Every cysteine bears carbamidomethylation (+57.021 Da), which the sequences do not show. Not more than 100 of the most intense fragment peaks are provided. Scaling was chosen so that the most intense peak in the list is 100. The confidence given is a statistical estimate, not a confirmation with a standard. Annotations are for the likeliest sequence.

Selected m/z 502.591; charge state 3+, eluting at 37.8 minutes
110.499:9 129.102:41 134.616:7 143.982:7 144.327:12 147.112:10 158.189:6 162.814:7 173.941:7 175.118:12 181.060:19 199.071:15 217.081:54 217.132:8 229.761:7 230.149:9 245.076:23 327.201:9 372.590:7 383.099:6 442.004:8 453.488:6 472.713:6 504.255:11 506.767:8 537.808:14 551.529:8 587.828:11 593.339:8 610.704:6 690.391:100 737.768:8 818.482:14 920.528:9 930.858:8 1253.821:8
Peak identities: 175.118 = y1 +R | 593.339 = y5 | 690.391 = y6 +P | 818.482 = y7 +K | 587.828 = y11++ | 245.076 = b2 +DE | 217.081 = a2 | 230.149 = int. TK | 327.201 = int. PTK
Rank 1: DESTGPTKPFITGR, probability 90%
PTMs: none
Theoretical neutral mass: 1504.7522 Da
Protein's organism: Sparus aurata

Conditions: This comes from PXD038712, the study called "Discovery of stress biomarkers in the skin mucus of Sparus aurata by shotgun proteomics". The material is from Sparus aurata. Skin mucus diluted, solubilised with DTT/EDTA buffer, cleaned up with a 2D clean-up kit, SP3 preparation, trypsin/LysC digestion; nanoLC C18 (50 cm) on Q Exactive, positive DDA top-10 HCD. Conditions of this sample: material: skin mucus; treatment: hypoxia. Proteins were proteolysed with trypsin. MS instrument: Q Exactive.